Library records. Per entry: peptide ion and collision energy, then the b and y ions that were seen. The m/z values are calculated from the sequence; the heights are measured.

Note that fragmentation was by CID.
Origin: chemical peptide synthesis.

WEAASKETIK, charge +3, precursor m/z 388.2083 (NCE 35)
<pre>
	(147.113, 9) <y1+>
	(181.126, 1) <y3++>
	(245.647, 1) <y4++>
	(260.197, 2) <y2+>
	(309.695, 2) <y5++>
	(316.129, 7) <b2+>
	(337.169, 1) <b6++>
	(353.211, 5) <y6++>
	(361.245, 7) <y3+>
	(387.166, 1) <b3+>
	(388.729, 2) <y7++>
	(401.690, 2) <b7++>
	(424.248, 51) <y8++>
	(452.214, 6) <b8++>
	(458.203, 2) <b4+>
	(488.769, 100) <y9++>
	(490.287, 13) <y4+>
	(508.756, 9) <b9++>
	(545.235, 1) <b5+>
	(618.382, 2) <y5+>
	(673.330, 1) <b6+>
	(705.414, 2) <y6+>
	(776.451, 2) <y7+>
	(802.373, 1) <b7+>
	(847.488, 1) <y8+>
	(903.421, 1) <b8+>
</pre>

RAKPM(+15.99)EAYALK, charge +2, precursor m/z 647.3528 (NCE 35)
<pre>
	(228.146, 6) <b2+>
	(260.197, 32) <y2+>
	(283.171, 2) <y5++>
	(331.234, 30) <y3+>
	(356.240, 34) <b3+>
	(365.189, 1) <b6++>
	(400.708, 17) <b7++>
	(453.293, 5) <b4+>
	(482.239, 15) <b8++>
	(494.297, 27) <y4+>
	(517.758, 79) <b9++>
	(533.784, 14) <y9++>
	(565.334, 85) <y5+>
	(569.302, 8) <y10++>
	(574.300, 100) <b10++>
	(600.329, 18) <b5+>
	(694.377, 5) <y6+>
	(729.371, 40) <b6+>
	(800.408, 31) <b7+>
	(841.412, 3) <y7+>
	(938.465, 26) <y8+>
	(963.472, 37) <b8+>
	(1034.509, 80) <b9+>
	(1066.560, 5) <y9+>
	(1137.597, 9) <y10+>
	(1147.593, 97) <b10+>
</pre>

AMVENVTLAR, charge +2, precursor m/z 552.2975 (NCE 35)
<pre>
	(175.119, 21) <y1+>
	(203.085, 24) <b2+>
	(246.156, 27) <y2+>
	(302.153, 16) <b3+>
	(337.203, 1) <y6++>
	(359.240, 30) <y3+>
	(401.725, 1) <y7++>
	(431.196, 14) <b4+>
	(451.259, 74) <y8++>
	(460.288, 100) <y4+>
	(516.779, 11) <y9++>
	(545.239, 10) <b5+>
	(559.356, 18) <y5+>
	(644.307, 39) <b6+>
	(673.399, 48) <y6+>
	(745.355, 17) <b7+>
	(802.442, 77) <y7+>
	(858.439, 23) <b8+>
	(901.510, 94) <y8+>
	(929.476, 16) <b9+>
</pre>

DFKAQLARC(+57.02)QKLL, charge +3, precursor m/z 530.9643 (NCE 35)
<pre>
	(187.144, 5) <y3++>
	(196.102, 1) <b3++>
	(245.186, 11) <y2+>
	(251.173, 2) <y4++>
	(263.103, 1) <b2+>
	(295.650, 2) <b5++>
	(331.189, 3) <y5++>
	(352.192, 1) <b6++>
	(373.281, 9) <y3+>
	(391.198, 3) <b3+>
	(409.239, 3) <y6++>
	(444.758, 6) <y7++>
	(462.235, 3) <b4+>
	(465.761, 39) <b8++>
	(501.300, 8) <y8++>
	(501.340, 8) <y4+>
	(565.329, 4) <y9++>
	(590.293, 5) <b5+>
	(600.848, 24) <y10++>
	(609.806, 8) <b10++>
	(661.370, 2) <y5+>
	(664.895, 24) <y11++>
	(673.854, 35) <b11++>
	(703.377, 4) <b6+>
	(730.396, 100) <b12++>
	(738.429, 3) <y12++>
	(774.414, 2) <b7+>
	(817.471, 8) <y6+>
	(888.508, 1) <y7+>
	(930.516, 16) <b8+>
	(1001.592, 1) <y8+>
	(1090.546, 1) <b9+>
	(1129.651, 1) <y9+>
	(1200.688, 1) <y10+>
	(1218.605, 1) <b10+>
	(1346.700, 1) <b11+>
</pre>

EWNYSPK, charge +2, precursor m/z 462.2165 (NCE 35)
<pre>
	(147.113, 1) <y1+>
	(244.166, 11) <y2+>
	(304.656, 1) <y5++>
	(316.129, 1) <b2+>
	(331.198, 100) <y3+>
	(397.695, 1) <y6++>
	(494.261, 9) <y4+>
	(593.235, 1) <b4+>
	(608.304, 10) <y5+>
	(680.267, 1) <b5+>
	(777.320, 1) <b6+>
	(794.383, 1) <y6+>
</pre>

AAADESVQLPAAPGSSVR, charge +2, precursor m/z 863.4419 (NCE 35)
<pre>
	(274.187, 1) <y2+>
	(329.146, 1) <b4+>
	(361.219, 1) <y3+>
	(421.230, 1) <y9++>
	(448.251, 1) <y4+>
	(458.188, 1) <b5+>
	(505.273, 1) <y5+>
	(541.801, 1) <y11++>
	(545.220, 1) <b6+>
	(591.336, 1) <y12++>
	(602.326, 51) <y6+>
	(644.289, 5) <b7+>
	(673.363, 9) <y7+>
	(699.373, 3) <y14++>
	(744.400, 2) <y8+>
	(772.347, 10) <b8+>
	(792.405, 1) <y16++>
	(841.453, 100) <y9+>
	(885.431, 34) <b9+>
	(954.537, 16) <y10+>
	(982.484, 1) <b10+>
	(1053.521, 6) <b11+>
	(1082.595, 16) <y11+>
	(1124.558, 29) <b12+>
	(1181.664, 3) <y12+>
	(1221.611, 1) <b13+>
	(1268.696, 2) <y13+>
	(1278.632, 1) <b14+>
	(1365.664, 1) <b15+>
	(1397.738, 1) <y14+>
	(1452.697, 1) <b16+>
	(1512.765, 1) <y15+>
	(1551.765, 1) <b17+>
	(1583.802, 1) <y16+>
</pre>